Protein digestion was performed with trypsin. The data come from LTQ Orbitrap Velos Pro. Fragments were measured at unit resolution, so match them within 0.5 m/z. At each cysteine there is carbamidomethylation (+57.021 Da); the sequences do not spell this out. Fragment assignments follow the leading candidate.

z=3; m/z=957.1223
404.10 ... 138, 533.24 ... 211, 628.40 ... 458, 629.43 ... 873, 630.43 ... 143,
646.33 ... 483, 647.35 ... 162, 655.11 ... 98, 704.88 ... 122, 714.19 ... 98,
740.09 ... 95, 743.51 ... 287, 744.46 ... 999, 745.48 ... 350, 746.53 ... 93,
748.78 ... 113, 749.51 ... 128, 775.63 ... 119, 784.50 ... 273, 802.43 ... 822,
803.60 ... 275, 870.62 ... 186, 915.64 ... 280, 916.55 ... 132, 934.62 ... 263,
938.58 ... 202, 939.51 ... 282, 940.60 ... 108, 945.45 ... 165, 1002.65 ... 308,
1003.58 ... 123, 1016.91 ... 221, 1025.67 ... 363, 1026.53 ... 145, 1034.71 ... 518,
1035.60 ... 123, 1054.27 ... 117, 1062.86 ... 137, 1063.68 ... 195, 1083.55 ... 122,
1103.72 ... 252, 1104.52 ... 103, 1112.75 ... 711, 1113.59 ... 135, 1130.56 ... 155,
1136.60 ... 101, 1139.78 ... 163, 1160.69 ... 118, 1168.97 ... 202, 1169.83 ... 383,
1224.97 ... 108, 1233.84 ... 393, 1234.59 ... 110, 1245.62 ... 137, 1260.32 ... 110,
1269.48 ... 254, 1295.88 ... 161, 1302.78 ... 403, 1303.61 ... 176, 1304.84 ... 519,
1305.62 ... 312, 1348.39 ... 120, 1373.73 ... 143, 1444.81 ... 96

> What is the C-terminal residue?
That is arginine (R).

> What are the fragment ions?
404.10 y4+
533.24 y5+ +E
646.33 y6+ +L
802.43 y8+ +GV
915.64 y9+ +I
1002.65 y10+ +S
1130.56 y11+ +Q
1245.62 y12+ +D
1302.78 y13+ +G
1373.73 y14+ +A
1444.81 y15+ +A
1083.55 b9+
748.78 b14++
870.62 b17++ +AGD
934.62 b18++ +Q
1034.71 b20++ +SI
1112.75 b22++ +GV
1168.97 b23++ +L
1233.84 b24++ +E
1269.48 b25++ +A
1304.84 b26++ +A
1348.39 b27++ +S
740.09 b14-H2O++
775.63 b15-H2O++
1025.67 b20-H2O++
1054.27 b21-H2O++
1103.72 b22-H2O++
1260.32 b25-H2O++
1295.88 b26-H2O++
784.50 b15++ or y8-H2O+
647.35 y6+ 13C
803.60 y8+ 13C
916.55 y9+ 13C
1003.58 y10+ 13C
1303.61 y13+ 13C

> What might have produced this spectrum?
VAHDQCDAWTGLAAAGDQSIGVLEAASR
Match confidence: almost certain, 99%
Runners-up: none in contention

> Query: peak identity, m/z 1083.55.
The identity of the m/z 1083.55 peak is b9+: the first 9 residues (VAHDQCDAW), charge 1+.

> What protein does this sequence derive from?
ESX-3 secretion system protein EccA3 (eccA3, P9WPI3), residues 74 to 101.

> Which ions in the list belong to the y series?
y4, y5, y6, y8, y9, y10, y11, y12, y13, y14 and y15.